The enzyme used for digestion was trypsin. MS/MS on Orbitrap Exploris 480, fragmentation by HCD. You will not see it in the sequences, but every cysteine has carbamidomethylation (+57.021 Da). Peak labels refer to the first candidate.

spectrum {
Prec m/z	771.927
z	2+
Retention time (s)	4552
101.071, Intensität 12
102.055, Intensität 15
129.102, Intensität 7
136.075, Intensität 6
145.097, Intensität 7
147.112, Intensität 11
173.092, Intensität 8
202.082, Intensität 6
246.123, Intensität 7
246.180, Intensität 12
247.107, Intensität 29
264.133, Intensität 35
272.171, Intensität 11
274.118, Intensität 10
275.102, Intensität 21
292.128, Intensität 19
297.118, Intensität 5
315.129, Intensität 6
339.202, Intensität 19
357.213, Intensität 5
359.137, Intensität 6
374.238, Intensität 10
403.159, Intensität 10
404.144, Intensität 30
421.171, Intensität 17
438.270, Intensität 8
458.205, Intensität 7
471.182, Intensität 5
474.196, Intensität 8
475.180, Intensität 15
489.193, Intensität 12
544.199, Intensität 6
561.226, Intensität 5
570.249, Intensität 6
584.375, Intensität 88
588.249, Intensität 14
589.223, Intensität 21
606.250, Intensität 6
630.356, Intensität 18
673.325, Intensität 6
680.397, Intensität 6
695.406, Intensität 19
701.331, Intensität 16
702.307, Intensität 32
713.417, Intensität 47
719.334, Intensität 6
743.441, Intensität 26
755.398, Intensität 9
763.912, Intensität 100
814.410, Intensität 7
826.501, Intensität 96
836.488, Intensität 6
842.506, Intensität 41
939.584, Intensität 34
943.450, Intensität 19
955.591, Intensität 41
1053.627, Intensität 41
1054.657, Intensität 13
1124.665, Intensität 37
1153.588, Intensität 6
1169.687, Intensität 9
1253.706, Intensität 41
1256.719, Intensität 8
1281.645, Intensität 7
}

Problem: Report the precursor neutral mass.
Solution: (m/z − 1.00728) × 2 = 1541.839 Da.

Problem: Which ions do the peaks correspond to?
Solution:
272.171 → y2 +PR
630.356 → y6
743.441 → y7 +I
842.506 → y8 +V
955.591 → y9 +I
1054.657 → y10 +V
1169.687 → y11 +D
1256.719 → y12 +S
173.092 → b2 +TA
489.193 → b5 +NSD
471.182 → b5-H2O
570.249 → b6-H2O
145.097 → a2

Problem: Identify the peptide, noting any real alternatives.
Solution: TANSDVIVITSGIPR (99%)
Likely interfering peptide: QYEANIIEPLQVK (2+), giving y1 147.112, y2 246.180, b2 292.128, y3 374.238, b3 421.171, y5 584.375, b5 606.250, y6 713.417, b6 719.334, y7 826.501, y8 939.584, y9 1053.627, y10 1124.665, y11 1253.706